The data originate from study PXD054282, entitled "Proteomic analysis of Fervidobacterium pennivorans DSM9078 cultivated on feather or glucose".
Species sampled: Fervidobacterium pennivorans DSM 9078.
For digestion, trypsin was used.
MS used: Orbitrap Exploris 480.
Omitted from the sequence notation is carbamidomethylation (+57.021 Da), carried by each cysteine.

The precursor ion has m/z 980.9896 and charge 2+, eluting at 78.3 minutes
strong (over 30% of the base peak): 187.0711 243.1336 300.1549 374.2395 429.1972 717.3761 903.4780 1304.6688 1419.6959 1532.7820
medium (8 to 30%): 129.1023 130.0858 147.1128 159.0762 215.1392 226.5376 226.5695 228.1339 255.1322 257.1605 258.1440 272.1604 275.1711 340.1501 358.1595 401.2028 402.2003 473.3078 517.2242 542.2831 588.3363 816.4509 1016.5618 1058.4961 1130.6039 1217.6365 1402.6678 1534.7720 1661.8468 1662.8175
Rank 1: DAIEIDSSNLSVEDVVQK
Estimated confidence: very strong, 99%
Modifications: none
Theoretical neutral mass: 1959.9637 Da
Precursor error: +0.5 ppm
Share of listed intensity explained: 91%
Observed mass: 1959.965 Da
Peak annotations:
  147.1128 y1
  275.1711 y2
  374.2395 y3
  473.3078 y4
  588.3363 y5
  717.3761 y6
  816.4509 y7
  903.4780 y8
  1016.5618 y9
  1130.6039 y10
  1217.6365 y11
  1304.6688 y12
  1419.6959 y13
  1532.7820 y14
  187.0711 b2
  300.1549 b3
  429.1972 b4
  542.2831 b5
  1058.4961 b10
  129.1023 y1-H2O
  130.0858 y1-NH3
  257.1605 y2-H2O
  258.1440 y2-NH3
  1402.6678 y13-NH3
  159.0762 a2
  272.1604 a3
  401.2028 a4
  215.1392 internal IE-CO
  228.1339 internal NL
  243.1336 internal IE
  340.1501 internal EID-H2O
  358.1595 internal EID
  402.2003 internal SSNL